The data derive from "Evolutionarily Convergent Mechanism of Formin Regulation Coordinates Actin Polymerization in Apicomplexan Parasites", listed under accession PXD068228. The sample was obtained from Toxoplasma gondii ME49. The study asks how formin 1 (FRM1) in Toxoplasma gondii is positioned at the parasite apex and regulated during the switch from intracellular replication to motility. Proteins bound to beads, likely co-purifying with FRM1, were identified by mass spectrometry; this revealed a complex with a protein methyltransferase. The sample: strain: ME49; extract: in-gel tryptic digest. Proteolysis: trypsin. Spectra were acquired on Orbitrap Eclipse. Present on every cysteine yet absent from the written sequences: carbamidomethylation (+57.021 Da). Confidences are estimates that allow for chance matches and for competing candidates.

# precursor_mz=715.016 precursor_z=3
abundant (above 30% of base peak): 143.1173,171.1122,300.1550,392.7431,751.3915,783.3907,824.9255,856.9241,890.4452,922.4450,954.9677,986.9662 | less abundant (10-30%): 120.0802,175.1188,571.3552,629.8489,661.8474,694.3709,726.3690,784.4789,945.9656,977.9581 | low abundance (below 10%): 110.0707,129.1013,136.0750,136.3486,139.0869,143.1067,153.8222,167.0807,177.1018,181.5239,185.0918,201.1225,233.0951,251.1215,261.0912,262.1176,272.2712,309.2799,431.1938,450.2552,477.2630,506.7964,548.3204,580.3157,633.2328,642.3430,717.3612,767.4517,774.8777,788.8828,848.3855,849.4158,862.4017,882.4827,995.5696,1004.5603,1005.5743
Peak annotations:
m/z 120.0802: F immonium
m/z 136.0750: Y immonium
m/z 143.1173: a2
m/z 171.1122: b2
m/z 175.1188: y1
m/z 201.1225: int IS
m/z 233.0951: int EM-CO
m/z 261.0912: int EM
m/z 262.1176: int FN
m/z 300.1550: b3
m/z 392.7431: y7²⁺
m/z 431.1938: b4
m/z 450.2552: y8²⁺
m/z 506.7964: y9²⁺
m/z 548.3204: y10-CH4SO²⁺
m/z 571.3552: y5
m/z 580.3157: y10²⁺
m/z 629.8489: y11-CH4SO²⁺
m/z 661.8474: y11²⁺
m/z 694.3709: y12-CH4SO²⁺
m/z 717.3612: y12-H2O²⁺
m/z 726.3690: y12²⁺
m/z 751.3915: y13-CH4SO²⁺
m/z 767.4517: y7-NH3
m/z 774.8777: y13-NH3²⁺
m/z 783.3907: y13²⁺
m/z 784.4789: y7
m/z 824.9255: y14-CH4SO²⁺
m/z 856.9241: y14²⁺
m/z 882.4827: y8-NH3
m/z 890.4452: y15-CH4SO²⁺
m/z 922.4450: y15²⁺
m/z 954.9677: y16-CH4SO²⁺
m/z 977.9581: y16-H2O²⁺
m/z 986.9662: y16²⁺
m/z 995.5696: y9-NH3
Match: AVEMFNEYM(+15.99)LDGRPISVR (secure, 99%)
Mods: oxidation on M9
Molecular formula: C93H147N25O29S2
Calculated mass: 2142.0238 Da
Share of listed intensity explained: 90%
Bonds covered: 12 of 17
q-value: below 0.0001
Source protein: RNA recognition motif-containing protein (TGME49_262620, A0A125YHM2)
Measured neutral mass: 2142.026 Da